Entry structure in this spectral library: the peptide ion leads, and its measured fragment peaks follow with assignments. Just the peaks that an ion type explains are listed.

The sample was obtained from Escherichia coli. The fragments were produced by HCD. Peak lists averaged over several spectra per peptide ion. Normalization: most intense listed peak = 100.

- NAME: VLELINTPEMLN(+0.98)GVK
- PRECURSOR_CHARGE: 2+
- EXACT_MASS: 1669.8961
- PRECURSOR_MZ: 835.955
129.1024 ... 21 y1-H2O, 130.0864 ... 12 y1-NH3, 147.1128 ... 24 y1, 185.1649 ... 76 a2, 199.1806 ... 12 int LI-CO, 213.1598 ... 100 b2, 216.0979 ... 13 int NT, 227.1024 ... 11 int PE,
227.1754 ... 9 int LI, 228.1342 ... 10 int IN, 229.1182 ... 6 int LN(+0.98), 246.1811 ... 5 y2, 303.2028 ... 20 y3, 314.2073 ... 4 a3, 329.1820 ... 5 int INT, 342.2023 ... 94 b3,
358.1435 ... 12 int PEM, 418.2295 ... 49 y4, 427.2918 ... 12 a4, 455.2862 ... 40 b4, 469.3024 ... 6 int LELI, 471.2278 ... 6 int PEML, 531.3146 ... 15 y5, 586.2534 ... 12 int PEMLN(+0.98),
662.3549 ... 13 y6, 870.4378 ... 8 y8-H2O, 888.4497 ... 62 y8, 989.4968 ... 20 y9, 1085.5309 ... 13 y10-H2O, 1086.5190 ... 16 y10-NH3, 1103.5402 ... 48 y10, 1216.6233 ... 24 y11,
1329.7043 ... 10 y12
Reliability: 99%